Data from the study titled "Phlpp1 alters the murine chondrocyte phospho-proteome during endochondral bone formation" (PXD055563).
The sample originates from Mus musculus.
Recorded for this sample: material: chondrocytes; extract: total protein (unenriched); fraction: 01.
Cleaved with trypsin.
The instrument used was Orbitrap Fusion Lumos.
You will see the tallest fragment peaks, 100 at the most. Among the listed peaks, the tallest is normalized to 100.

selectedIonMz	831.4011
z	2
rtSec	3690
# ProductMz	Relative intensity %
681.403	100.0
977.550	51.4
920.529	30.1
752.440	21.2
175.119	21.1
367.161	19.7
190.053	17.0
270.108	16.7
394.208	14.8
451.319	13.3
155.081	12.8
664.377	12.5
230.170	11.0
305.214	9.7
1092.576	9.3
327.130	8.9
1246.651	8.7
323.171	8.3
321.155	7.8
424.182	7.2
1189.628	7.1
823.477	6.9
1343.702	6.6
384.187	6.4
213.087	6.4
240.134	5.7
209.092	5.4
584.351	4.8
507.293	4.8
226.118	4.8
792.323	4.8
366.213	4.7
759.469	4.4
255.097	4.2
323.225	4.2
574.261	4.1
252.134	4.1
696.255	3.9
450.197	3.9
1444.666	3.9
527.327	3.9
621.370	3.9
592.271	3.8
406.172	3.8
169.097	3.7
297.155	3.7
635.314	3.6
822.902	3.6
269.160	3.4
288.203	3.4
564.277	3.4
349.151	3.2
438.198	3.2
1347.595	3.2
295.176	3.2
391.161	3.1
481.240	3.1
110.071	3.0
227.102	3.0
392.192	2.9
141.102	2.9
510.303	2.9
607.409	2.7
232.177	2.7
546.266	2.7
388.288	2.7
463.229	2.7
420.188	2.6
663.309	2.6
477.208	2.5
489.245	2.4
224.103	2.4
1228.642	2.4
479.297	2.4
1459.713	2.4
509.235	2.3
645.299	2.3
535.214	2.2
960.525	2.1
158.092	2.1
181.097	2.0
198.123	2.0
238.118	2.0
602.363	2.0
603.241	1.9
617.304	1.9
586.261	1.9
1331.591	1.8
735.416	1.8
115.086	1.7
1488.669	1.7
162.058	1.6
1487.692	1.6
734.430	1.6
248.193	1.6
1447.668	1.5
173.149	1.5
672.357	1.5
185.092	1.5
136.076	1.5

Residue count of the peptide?
Peptide length = 17 residues.

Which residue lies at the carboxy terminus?
The residue is arginine (R).

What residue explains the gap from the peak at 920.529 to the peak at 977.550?
The step is 57.021; glycine (G) has residue mass 57.021 and matches it.

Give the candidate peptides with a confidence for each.
[+42.0106]-M[+15.9949]EPGPDGPAAPGPAAIR
Probability correct: 99%

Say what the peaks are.
141.10 [int(PA-CO)] | 155.08 [int(PG)] | 158.09 [y1-NH3] | 162.06 [a1] | 169.10 [int(PA)] | 175.12 [y1] | 185.09 [int(PD-CO)] | 190.05 [b1] | 209.09 [int(EP-H2O)] | 213.09 [int(PD)] | 226.12 [int(GPA)] | 227.10 [int(EP)] | 240.13 [int(PAA)] | 252.13 [int(PGP)] | 255.10 [b2-CH4SO] | 270.11 [int(GPD)] | 288.20 [y2] | 297.16 [int(GPAA)] | 323.17 [int(APGP)] | 327.13 [int(GPDG)] | 367.16 [int(PGPD)] | 394.21 [int(PAAPG)] | 424.18 [int(PGPDG)] | 438.20 [int(PDGPA)] | 507.29 [int(PGPAAI)] | 509.24 [int(PDGPAA)] | 510.30 [y5-NH3] | 527.33 [y5] | 584.35 [y6] | 664.38 [y7-NH3] | 672.36 [y15^2] | 681.40 [y7] | 735.42 [y8-NH3] | 752.44 [y8] | 823.48 [y9] | 920.53 [y10] | 960.53 [y11-NH3] | 977.55 [y11] | 1092.58 [y12] | 1189.63 [y13] | 1228.64 [y14-H2O] | 1246.65 [y14] | 1343.70 [y15] | 1487.69 [b16]